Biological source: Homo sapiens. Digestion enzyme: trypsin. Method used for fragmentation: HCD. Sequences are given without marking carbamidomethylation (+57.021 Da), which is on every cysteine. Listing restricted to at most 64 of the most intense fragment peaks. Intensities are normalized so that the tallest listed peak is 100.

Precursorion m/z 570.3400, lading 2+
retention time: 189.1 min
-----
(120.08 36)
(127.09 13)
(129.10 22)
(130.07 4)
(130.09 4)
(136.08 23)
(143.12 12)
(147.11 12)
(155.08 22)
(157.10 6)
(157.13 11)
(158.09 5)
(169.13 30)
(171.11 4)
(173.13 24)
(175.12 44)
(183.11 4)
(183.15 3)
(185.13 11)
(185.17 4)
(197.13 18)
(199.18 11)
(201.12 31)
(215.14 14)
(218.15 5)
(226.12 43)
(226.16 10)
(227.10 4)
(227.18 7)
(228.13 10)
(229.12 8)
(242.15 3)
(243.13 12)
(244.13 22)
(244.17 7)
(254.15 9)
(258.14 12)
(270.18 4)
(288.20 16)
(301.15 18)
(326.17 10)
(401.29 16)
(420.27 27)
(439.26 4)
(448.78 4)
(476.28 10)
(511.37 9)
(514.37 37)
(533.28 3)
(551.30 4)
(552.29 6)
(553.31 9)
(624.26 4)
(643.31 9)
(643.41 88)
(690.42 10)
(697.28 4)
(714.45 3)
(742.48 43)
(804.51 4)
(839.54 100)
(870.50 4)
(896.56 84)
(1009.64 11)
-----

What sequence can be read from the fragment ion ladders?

Taking the precursor at m/z 570.3400 with its charge of 2+, we get a neutral mass of 1138.665 Da.

y ladder from the C-terminus, baseline water + proton = 19.018:
y1 175.12: +156.10 = R
y2 288.20: +113.08 = L/I
y3 401.29: +113.09 = L/I
y4 514.37: +113.08 = L/I
y5 643.41: +129.04 = E
y6 742.48: +99.07 = V
y7 839.54: +97.06 = P
y8 896.56: +57.02 = G
y9 1009.64: +113.08 = L/I
Last y ion to whole peptide (MH+): 130.03 = S with the terminal +43.01

The b ladder begins at 1.007 (a proton) and is read from the N-terminus:
b2 244.13: +243.12 = a mass that would fit D + K, or R + S
b3 301.15: +57.02 = G

Matched peptide: (carb)-SLGPVELLLR. Calculated mass: 1138.671 Da. The mass differences alone cannot distinguish L from I.

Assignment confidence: 0.99
Assigned peaks:
- 127.09: GP-CO internal
- 143.12: LG-CO internal
- 155.08: GP internal
- 158.09: y1-NH3
- 169.13: PV-CO internal
- 171.11: LG internal
- 175.12: y1
- 197.13: PV internal
- 199.18: LL-CO internal
- 201.12: VE-CO internal
- 215.14: EL-CO internal
- 226.12: b2-H2O
- 227.18: LL internal
- 229.12: VE internal
- 243.13: EL internal
- 244.13: b2
- 254.15: GPV internal
- 288.20: y2
- 301.15: b3
- 326.17: PVE internal
- 401.29: y3
- 420.27: y7^2
- 439.26: PVEL internal
- 448.78: y8^2
- 514.37: y4
- 643.41: y5
- 742.48: y6
- 839.54: y7
- 896.56: y8
- 1009.64: y9